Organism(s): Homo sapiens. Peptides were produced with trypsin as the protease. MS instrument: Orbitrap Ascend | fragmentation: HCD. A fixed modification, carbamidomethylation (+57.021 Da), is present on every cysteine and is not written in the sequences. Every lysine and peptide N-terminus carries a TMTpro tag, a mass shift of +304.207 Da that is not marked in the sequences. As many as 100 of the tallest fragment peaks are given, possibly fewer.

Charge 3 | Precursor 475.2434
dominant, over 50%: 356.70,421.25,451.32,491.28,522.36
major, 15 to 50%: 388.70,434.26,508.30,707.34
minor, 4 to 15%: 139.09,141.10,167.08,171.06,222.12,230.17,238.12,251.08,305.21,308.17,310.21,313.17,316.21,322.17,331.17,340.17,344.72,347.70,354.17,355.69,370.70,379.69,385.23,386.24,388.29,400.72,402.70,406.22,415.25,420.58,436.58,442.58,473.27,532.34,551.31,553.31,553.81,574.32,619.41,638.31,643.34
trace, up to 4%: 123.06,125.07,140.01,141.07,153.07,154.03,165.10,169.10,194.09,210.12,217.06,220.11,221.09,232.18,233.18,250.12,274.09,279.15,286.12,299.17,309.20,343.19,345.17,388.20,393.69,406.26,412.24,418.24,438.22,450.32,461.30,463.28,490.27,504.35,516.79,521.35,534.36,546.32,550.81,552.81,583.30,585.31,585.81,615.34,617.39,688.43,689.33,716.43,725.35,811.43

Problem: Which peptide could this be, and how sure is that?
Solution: {"EGM[Oxidation]S[Phospho]PAK": "99%"}

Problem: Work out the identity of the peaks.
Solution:
  141.10 internal PA-CO
  169.10 internal PA
  305.21 cleaved tag
  310.21 y3++
  344.72 y4-H3PO4++
  406.26 a1
  418.24 y5-H3PO4++
  434.26 b1
  442.58 prec-H3PO4+++
  451.32 y1
  463.28 a2
  473.27 b2-H2O
  491.28 b2
  504.35 y2-H2O
  522.36 y2
  574.32 b3-CH4SO
  619.41 y3
  638.31 b3
  688.43 y4-H3PO4
  707.34 b4-H3PO4

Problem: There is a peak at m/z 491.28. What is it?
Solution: That's b2 at m/z 491.28, in other words the first 2 residues (EG), charge 1+.

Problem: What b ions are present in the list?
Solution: b1, b2 and b3.

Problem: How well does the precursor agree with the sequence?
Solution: Taking 475.2431 as the calculated m/z, the error equals +0.6 ppm.

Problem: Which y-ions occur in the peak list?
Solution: y1, y2 and y3.